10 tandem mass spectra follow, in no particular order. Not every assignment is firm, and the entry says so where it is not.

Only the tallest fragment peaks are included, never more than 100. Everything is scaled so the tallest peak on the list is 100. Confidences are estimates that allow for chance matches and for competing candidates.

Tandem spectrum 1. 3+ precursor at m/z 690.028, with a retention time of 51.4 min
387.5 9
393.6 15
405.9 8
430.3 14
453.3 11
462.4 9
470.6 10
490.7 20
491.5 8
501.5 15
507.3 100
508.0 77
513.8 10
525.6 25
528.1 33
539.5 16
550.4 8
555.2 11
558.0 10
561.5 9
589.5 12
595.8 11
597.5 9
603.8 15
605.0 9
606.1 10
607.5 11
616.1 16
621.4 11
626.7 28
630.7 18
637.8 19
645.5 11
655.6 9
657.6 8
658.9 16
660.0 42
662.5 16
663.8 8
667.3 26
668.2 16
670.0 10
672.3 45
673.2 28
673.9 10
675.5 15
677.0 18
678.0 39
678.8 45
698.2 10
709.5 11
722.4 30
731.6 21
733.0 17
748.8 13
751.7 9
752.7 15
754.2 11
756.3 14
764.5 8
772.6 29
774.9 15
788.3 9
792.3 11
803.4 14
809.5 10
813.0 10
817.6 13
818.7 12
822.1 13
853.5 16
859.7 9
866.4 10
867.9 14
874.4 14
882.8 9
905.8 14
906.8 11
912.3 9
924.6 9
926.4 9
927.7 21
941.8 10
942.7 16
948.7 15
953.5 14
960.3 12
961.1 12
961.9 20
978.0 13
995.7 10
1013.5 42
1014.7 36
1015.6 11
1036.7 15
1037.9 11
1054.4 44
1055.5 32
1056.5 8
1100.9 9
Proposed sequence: IGSPAVTNSN[Deamidated]IPGQGLDWLK (0.80); IGSPAVTNSNIPGQ[Deamidated]GLDWLK (0.10)
Interpreted peaks for the first candidate: 1013.5 [y9] | 772.6 [y14²⁺] | 525.6 [b6] | 731.6 [y6] | 961.9 [b19²⁺] | 942.7 [b10] | 822.1 [y15²⁺] | 698.2 [b15²⁺] | 859.7 [y7] | 561.5 [y4] | 657.6 [y5-NH3]

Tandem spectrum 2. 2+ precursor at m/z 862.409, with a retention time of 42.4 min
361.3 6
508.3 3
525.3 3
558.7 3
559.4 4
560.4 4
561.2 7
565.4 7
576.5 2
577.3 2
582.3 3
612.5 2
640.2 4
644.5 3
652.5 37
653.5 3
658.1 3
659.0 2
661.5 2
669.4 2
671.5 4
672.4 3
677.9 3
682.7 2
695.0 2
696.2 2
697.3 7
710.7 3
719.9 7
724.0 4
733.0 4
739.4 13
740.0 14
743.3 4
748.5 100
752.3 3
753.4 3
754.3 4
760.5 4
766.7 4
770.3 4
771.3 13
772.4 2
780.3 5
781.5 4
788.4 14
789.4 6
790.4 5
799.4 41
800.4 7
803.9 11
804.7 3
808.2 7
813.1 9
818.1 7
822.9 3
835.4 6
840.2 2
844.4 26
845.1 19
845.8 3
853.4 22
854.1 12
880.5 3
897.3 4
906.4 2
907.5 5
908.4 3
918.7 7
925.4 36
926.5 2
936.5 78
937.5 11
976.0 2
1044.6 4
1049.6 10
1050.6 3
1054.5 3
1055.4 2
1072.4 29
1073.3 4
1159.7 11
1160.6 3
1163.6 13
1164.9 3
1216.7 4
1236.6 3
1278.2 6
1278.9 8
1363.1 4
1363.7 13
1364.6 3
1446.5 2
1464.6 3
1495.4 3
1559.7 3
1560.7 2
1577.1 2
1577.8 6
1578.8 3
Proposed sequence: VEGC[Carbamidomethyl]N[Deamidated]NIHFSGFTLK (0.98)
Calculated monoisotopic mass: 1722.8036 Da
Interpreted peaks: 748.5 [y13²⁺] | 936.5 [y8] | 799.4 [y7] | 652.5 [y6] | 925.4 [b8] | 1072.4 [b9] | 853.4 [precursor-H2O²⁺] | 788.4 [b7] | 771.3 [b7-NH3] | 739.4 [y13-H2O²⁺] | 1363.7 [b12] | 1163.6 [y10] | 803.9 [y14-H2O²⁺] | 937.5 [y8 isotope] | 1159.7 [b10] | 1049.6 [y9] | 813.1 [y14²⁺] | 1278.9 [y11] | 565.4 [y5] | 800.4 [y7 isotope] | 561.2 [b5] | 789.4 [b7 isotope] | 361.3 [y3] | 1577.8 [b14] | 907.5 [b8-H2O] | 1073.3 [b9 isotope] | 770.3 [b7-H2O] | 1050.6 [y9 isotope] | 658.1 [b6-NH3] | 1364.6 [b12 isotope] | 1559.7 [b14-H2O] | 1160.6 [b10 isotope] | 1464.6 [b13] | 508.3 [y4] | 1054.5 [b9-H2O] | 1578.8 [b14 isotope] | 653.5 [y6 isotope] | 772.4 [b7-NH3 isotope] | 1446.5 [b13-H2O] | 926.5 [b8 isotope] | 659.0 [b6-NH3 isotope]

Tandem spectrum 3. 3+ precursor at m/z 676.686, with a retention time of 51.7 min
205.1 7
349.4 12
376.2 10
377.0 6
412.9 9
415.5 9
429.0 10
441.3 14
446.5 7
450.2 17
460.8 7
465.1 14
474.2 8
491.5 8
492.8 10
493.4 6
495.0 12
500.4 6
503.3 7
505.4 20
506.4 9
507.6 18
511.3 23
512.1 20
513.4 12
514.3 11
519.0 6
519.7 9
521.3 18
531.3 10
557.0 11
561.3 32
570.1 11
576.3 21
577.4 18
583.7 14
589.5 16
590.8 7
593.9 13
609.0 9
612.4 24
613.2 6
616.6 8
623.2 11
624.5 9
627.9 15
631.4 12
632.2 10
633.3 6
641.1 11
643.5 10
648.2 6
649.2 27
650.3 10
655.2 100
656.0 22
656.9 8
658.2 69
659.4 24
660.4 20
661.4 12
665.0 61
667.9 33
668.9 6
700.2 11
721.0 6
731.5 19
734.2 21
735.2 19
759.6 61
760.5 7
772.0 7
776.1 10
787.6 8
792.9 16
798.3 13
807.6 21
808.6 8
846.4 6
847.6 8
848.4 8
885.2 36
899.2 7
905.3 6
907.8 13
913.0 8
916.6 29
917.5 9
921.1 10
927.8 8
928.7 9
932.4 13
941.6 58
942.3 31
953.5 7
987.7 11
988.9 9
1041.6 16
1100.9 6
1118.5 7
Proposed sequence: VGSPAVTN[Deamidated]SNIAGQGLDWLK (0.45); VGSPAVTNSN[Deamidated]IAGQGLDWLK (0.40); other (0.15)
Interpreted peaks for the first candidate: 759.6 [y14²⁺] | 941.6 [b19²⁺] | 885.2 [b18²⁺] | 561.3 [y4] | 916.6 [y8] | 612.4 [b7] | 511.3 [b6] | 731.5 [y6] | 521.3 [b11²⁺] | 1041.6 [b11] | 987.7 [y9] | 557.0 [b12²⁺] | 917.5 [y8 isotope] | 988.9 [y9 isotope] | 446.5 [y3] | 613.2 [b7 isotope]

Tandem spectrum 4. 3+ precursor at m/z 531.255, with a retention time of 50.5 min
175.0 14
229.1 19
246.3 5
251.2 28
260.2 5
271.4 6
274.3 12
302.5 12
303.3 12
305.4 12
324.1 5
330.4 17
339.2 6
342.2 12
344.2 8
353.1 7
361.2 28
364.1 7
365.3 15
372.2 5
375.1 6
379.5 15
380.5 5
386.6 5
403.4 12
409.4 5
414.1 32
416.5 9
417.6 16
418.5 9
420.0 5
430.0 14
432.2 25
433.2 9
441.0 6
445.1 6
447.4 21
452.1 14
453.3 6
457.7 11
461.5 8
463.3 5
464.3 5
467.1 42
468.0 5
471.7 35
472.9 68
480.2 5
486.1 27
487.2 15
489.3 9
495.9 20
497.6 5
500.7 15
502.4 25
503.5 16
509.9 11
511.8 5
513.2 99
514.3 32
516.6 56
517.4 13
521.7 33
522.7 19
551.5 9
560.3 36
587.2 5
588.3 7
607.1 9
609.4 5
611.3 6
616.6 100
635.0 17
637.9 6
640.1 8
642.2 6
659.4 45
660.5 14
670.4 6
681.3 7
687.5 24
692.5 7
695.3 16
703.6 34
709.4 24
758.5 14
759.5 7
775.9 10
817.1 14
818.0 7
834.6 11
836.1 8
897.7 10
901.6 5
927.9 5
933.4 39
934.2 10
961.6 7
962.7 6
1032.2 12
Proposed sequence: NAN[Deamidated]GDDVFVVQAWR (0.80); N[Deamidated]ANGDDVFVVQAWR (0.15)
Interpreted peaks for the first candidate: 616.6 [b12²⁺] | 516.6 [b10²⁺] | 659.4 [y5] | 467.1 [b9²⁺] | 933.4 [b9] | 560.3 [y4] | 703.6 [y12²⁺] | 361.2 [y2] | 432.2 [y3] | 709.4 [b13²⁺] | 330.4 [y5²⁺] | 417.6 [b8²⁺] | 175.0 [y1] | 758.5 [y6] | 660.5 [y5 isotope] | 934.2 [b9 isotope] | 433.2 [y3 isotope] | 344.2 [b7²⁺ or y2-NH3] | 588.3 [b6] | 759.5 [y6 isotope]

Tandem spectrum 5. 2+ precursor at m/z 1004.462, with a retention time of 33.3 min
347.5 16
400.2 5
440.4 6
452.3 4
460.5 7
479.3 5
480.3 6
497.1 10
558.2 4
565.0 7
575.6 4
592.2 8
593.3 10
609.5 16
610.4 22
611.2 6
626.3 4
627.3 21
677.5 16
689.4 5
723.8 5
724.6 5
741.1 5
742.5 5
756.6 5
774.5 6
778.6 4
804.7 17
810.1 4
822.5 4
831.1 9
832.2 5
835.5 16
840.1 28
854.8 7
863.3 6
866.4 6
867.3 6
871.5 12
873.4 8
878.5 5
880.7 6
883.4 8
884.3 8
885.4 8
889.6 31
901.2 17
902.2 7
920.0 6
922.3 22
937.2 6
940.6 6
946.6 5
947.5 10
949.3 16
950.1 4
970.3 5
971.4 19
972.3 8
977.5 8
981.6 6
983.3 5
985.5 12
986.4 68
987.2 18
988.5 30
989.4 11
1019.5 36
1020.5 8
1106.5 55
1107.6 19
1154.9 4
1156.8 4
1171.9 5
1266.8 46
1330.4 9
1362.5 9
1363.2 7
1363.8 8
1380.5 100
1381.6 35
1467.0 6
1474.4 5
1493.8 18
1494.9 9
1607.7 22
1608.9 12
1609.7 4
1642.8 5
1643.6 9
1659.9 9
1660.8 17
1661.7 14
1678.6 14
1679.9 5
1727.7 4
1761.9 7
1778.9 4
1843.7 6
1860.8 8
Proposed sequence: N[Deamidated]NVANINC[Carbamidomethyl]SPSGTC[Carbamidomethyl]GITVK selected as M+1 (0.90)
Calculated monoisotopic mass: 2005.9197 Da
Interpreted peaks: 1380.5 [y13] | 1106.5 [y11] | 1266.8 [y12] | 1019.5 [y10] | 1381.6 [y13 isotope] | 889.6 [y17²⁺] | 988.5 [b9] | 840.1 [y16²⁺] | 922.3 [y9] | 610.4 [b6-NH3] | 1607.7 [y15] | 627.3 [b6] | 971.4 [b9-NH3] | 1107.6 [y11 isotope] | 1493.8 [y14] | 804.7 [y15²⁺] | 901.2 [b8] | 1660.8 [b16] | 347.5 [y3] | 677.5 [y6] | 835.5 [y8] | 609.5 [b6-H2O] | 1678.6 [y16] | 1661.7 [b16 isotope] | 1608.9 [y15 isotope] | 989.4 [b9 isotope] | 497.1 [b5-NH3] | 1330.4 [b13] | 1494.9 [y14 isotope] | 831.1 [y16-H2O²⁺] | 1643.6 [b16-NH3] | 1020.5 [y10 isotope] | 873.4 [a8] | 972.3 [b9-NH3 isotope] | 884.3 [b8-NH3] | 883.4 [b8-H2O] | 1860.8 [b18] | 902.2 [b8 isotope] | 460.5 [y4] | 1761.9 [b17] | 400.2 [b4] | 946.6 [y18²⁺] | 970.3 [b9-H2O] | 724.6 [b7-NH3] | 1642.8 [b16-H2O] | 778.6 [y7]

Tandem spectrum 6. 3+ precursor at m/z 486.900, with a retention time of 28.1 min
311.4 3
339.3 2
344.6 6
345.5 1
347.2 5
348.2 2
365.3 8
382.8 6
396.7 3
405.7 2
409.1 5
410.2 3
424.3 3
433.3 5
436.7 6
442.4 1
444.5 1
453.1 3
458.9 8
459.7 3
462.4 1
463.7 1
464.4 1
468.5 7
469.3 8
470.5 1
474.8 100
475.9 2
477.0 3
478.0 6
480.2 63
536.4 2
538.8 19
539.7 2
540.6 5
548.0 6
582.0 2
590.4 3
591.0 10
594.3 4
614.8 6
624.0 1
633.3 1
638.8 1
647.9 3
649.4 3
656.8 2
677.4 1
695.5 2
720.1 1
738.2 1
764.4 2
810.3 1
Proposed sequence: VIHADLDTNDW[Dioxidation]K (0.90)
Calculated monoisotopic mass: 1457.6787 Da
Interpreted peaks: 480.2 [y3] | 538.8 [b10-H2O²⁺] | 365.3 [y2] | 548.0 [b10²⁺] | 382.8 [b7²⁺] | 433.3 [b8²⁺] | 594.3 [y4] | 649.4 [b6] | 764.4 [b7] | 695.5 [y5] | 536.4 [b5] | 656.8 [b11²⁺]

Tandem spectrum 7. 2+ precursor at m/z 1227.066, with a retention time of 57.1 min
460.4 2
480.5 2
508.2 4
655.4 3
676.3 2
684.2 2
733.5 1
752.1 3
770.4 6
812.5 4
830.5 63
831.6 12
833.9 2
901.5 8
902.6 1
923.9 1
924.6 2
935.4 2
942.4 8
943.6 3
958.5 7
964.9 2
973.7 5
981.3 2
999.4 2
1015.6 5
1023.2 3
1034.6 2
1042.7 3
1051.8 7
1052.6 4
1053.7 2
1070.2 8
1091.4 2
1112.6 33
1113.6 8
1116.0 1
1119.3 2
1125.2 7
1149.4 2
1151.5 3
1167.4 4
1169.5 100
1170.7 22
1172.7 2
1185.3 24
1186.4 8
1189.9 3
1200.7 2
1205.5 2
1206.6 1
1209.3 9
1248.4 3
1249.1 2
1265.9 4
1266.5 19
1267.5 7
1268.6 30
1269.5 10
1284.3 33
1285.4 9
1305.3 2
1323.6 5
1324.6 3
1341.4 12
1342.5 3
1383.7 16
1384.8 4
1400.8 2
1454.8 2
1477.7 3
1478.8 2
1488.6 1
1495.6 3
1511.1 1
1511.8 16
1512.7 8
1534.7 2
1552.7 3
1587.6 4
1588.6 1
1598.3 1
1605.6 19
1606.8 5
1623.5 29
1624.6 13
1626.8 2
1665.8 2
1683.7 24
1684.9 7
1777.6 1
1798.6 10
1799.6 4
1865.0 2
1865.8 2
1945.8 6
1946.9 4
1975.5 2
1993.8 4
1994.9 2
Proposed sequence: not identified

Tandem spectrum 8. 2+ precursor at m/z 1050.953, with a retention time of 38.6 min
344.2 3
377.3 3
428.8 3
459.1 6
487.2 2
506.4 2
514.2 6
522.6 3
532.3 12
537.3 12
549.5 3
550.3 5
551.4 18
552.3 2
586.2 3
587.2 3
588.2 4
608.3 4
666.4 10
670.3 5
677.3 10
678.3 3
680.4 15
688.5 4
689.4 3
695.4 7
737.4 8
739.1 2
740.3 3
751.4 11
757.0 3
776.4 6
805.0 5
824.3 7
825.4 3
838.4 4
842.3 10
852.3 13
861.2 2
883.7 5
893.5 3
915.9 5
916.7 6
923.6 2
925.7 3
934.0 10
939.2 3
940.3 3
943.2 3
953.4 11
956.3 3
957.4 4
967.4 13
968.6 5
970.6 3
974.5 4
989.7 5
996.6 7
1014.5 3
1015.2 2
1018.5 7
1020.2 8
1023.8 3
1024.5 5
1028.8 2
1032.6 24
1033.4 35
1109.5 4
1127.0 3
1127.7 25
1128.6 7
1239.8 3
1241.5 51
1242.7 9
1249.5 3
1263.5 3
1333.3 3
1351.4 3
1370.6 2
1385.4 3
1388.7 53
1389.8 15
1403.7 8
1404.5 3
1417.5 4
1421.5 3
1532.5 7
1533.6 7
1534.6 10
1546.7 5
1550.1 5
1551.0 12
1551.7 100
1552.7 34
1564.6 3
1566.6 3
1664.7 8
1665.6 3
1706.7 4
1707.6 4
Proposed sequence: YATTIYFNC[Carbamidomethyl]DTAEC[Propionamide]TTR (0.90)
Calculated monoisotopic mass: 2099.8928 Da
Interpreted peaks: 1551.7 [y12] | 1388.7 [y11] | 1241.5 [y10] | 1552.7 [y12 isotope] | 551.4 [y4] | 680.4 [y5] | 1389.8 [y11 isotope] | 852.3 [y7] | 967.4 [y8] | 532.3 [b5-H2O] | 751.4 [y6] | 934.0 [y15²⁺] | 1534.6 [y12-NH3] | 1242.7 [y10 isotope] | 1403.7 [b12-H2O] | 1664.7 [y13] | 695.4 [b6-H2O] | 776.4 [y12²⁺] | 550.3 [b5] | 968.6 [y8 isotope] | 957.4 [b8-NH3] | 1706.7 [b14-H2O] | 1109.5 [y9-H2O] | 974.5 [b8] | 1249.5 [b10] | 377.3 [y3] | 1665.6 [y13 isotope] | 1404.5 [b12-H2O isotope] | 552.3 [y4 isotope] | 1370.6 [y11-H2O]

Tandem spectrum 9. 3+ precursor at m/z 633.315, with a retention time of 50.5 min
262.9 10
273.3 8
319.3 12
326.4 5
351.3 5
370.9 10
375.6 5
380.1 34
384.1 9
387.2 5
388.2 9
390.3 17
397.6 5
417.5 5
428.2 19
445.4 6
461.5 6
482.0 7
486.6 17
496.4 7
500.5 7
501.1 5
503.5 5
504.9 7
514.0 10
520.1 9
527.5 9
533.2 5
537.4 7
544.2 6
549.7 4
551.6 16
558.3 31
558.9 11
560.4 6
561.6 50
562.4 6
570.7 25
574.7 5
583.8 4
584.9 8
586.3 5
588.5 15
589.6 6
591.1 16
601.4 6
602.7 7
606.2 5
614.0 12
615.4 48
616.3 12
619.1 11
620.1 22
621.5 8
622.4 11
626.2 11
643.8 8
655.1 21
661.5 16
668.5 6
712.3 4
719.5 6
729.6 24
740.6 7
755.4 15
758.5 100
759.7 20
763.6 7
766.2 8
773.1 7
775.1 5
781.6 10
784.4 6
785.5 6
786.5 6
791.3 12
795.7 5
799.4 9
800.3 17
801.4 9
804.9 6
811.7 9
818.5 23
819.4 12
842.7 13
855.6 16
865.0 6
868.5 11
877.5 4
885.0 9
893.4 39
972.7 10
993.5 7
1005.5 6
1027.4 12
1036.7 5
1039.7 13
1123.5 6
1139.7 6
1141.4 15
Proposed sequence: TYDGW[Dioxidation]SLATIPASIASGR (0.70); other (0.30)
Interpreted peaks: 758.5 [y8] | 380.1 [b3 or y8²⁺] | 655.1 [b12²⁺] | 759.7 [y8 isotope] | 390.3 [y4] | 661.5 [y7] | 319.3 [y3] | 1027.4 [b9] | 622.4 [y13²⁺] | 972.7 [y10] | 781.6 [b15-H2O²⁺] | 740.6 [y8-H2O] | 503.5 [y5]

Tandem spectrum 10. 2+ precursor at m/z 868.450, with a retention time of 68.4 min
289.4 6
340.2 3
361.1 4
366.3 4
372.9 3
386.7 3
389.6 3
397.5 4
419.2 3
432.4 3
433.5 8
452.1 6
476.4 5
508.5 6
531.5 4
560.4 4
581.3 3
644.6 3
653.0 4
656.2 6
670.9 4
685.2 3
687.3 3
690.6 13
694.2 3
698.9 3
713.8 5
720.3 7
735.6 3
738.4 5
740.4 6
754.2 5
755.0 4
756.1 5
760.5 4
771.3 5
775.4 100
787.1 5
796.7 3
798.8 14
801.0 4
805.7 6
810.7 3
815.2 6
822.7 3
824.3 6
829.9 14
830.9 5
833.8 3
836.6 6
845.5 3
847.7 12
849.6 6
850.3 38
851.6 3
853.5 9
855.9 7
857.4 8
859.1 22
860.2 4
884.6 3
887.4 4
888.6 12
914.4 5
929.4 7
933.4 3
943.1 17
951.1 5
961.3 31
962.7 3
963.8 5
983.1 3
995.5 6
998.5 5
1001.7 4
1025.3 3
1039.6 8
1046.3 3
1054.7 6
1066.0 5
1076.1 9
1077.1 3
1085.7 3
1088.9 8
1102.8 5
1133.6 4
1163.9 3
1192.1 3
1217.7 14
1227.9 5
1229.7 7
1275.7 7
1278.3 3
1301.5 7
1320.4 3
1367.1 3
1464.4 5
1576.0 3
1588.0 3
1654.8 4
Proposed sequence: FDLE[Methyl]ESLLPFLENR (0.25); FD[Methyl]LEESLLPFLENR (0.05); other (0.70)
Interpreted peaks for the first candidate: 775.4 [y6] | 859.1 [precursor-H2O²⁺] | 1217.7 [y10] | 888.6 [y7] | 1001.7 [y8] | 531.5 [y4]

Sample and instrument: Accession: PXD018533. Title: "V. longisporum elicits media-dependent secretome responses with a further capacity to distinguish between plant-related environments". organism=Verticillium longisporum. The sample: strain: Vl43; material: culture supernatant (exoproteome); medium: simulated xylem medium; time: 4 days in test medium after 4 days pre-culture. Digestion enzyme: trypsin. Instrument: LTQ Orbitrap Velos, CID. Fragment masses are of low resolution, good to about 0.5 m/z.